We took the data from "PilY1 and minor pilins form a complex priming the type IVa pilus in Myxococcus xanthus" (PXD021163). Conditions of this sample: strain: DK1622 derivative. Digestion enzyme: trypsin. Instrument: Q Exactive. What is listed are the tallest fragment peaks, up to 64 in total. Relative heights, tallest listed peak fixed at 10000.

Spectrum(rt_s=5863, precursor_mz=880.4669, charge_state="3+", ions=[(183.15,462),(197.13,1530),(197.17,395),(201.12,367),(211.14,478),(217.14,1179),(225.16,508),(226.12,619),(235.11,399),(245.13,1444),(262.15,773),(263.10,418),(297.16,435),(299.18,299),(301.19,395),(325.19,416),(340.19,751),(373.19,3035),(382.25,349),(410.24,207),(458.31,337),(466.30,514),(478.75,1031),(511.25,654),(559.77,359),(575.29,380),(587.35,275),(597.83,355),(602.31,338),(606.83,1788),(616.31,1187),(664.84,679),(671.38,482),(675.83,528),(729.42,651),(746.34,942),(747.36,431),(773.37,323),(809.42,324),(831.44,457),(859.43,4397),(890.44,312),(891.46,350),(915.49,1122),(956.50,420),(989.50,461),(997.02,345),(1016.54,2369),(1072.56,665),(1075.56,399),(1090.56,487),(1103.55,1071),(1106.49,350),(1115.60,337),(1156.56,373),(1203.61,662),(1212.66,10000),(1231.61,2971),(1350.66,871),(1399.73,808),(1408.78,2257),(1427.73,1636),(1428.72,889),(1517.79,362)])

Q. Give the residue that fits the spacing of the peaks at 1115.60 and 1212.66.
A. The peaks are 97.06 apart, matching proline (P) with residue mass 97.05.

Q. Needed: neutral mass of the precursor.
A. Multiplying (m/z − 1.00728) by 3 gives a neutral mass of 2638.379 Da.

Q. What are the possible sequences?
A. TDRFPELPFQPVPVTGEAAEAVLR, 99%

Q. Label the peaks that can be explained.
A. 183.15 -> int LP-CO | 197.13 -> int PV | 201.12 -> int VT | 211.14 -> int LP | 217.14 -> int FP-CO | 226.12 -> int QP | 245.13 -> int FP | 325.19 -> int QPV | 340.19 -> int PEL | 373.19 -> b3 | 458.31 -> y4 | 478.75 -> b8++ | 587.35 -> y5 | 597.83 -> y12-H2O++ | 606.83 -> y12++ | 616.31 -> b10++ | 664.84 -> b11++ | 729.42 -> y7 | 746.34 -> b6 | 831.44 -> a7 | 859.43 -> b7 | 891.46 -> b16++ | 915.49 -> y9 | 1016.54 -> y10 | 1075.56 -> a9 | 1103.55 -> b9 | 1115.60 -> y11 | 1203.61 -> a10 | 1212.66 -> y12 | 1231.61 -> b10 | 1399.73 -> a12 | 1408.78 -> y14 | 1427.73 -> b12

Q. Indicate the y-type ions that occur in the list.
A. y4, y5, y7, y9, y10, y11, y12 and y14.

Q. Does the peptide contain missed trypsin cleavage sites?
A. Missed cleavage count: 1; located after R3.

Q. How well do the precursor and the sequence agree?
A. The error is +1.3 ppm, given a calculated m/z of 880.4658.